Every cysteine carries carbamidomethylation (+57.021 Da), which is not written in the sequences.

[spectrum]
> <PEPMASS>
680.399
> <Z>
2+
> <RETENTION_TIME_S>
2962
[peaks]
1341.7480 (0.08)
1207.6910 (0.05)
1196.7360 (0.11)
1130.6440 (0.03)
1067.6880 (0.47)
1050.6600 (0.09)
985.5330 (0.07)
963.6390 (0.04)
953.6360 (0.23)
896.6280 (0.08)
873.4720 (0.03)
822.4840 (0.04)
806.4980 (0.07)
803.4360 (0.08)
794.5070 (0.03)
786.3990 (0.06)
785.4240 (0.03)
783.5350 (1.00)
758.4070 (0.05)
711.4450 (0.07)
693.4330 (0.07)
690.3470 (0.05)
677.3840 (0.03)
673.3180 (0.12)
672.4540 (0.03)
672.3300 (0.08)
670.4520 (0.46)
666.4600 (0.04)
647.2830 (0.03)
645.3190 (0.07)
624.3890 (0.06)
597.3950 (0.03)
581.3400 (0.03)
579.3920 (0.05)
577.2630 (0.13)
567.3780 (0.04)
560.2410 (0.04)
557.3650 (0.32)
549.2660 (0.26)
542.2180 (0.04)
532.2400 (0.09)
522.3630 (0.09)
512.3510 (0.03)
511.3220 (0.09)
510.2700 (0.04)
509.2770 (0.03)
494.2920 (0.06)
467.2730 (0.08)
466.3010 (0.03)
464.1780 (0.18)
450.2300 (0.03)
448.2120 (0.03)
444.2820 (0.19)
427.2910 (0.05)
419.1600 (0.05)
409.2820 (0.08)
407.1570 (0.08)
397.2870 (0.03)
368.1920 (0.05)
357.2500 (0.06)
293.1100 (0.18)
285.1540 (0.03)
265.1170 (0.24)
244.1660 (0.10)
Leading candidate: YENGILLLSIPK
Chance of being right: 99%
Competing matches: none found
PTMs: none | Share of listed intensity explained: 72% | Taxon: Flavobacterium johnsoniae
Peak identities: 244.1660: y(2), 357.2500: y(3), 444.2820: y(4), 557.3650: y(5), 670.4520: y(6), 783.5350: y(7), 896.6280: y(8), 953.6360: y(9), 1067.6880: y(10), 1196.7360: y(11), 293.1100: b(2), 407.1570: b(3), 464.1780: b(4), 577.2630: b(5), 690.3470: b(6), 803.4360: b(7), 1050.6600: y(10)-NH3, 560.2410: b(5)-NH3, 672.3300: b(6)-H2O, 673.3180: b(6)-NH3, 785.4240: b(7)-H2O, 786.3990: b(7)-NH3, 985.5330: b(9)-H2O, 265.1170: a(2), 549.2660: a(5), 285.1540: internal NGI, 427.2910: internal LLLS

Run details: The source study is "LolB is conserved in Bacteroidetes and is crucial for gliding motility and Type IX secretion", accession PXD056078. Species: Flavobacterium johnsoniae. The peptides come from proteins digested with trypsin. Recorded on timsTOF Pro.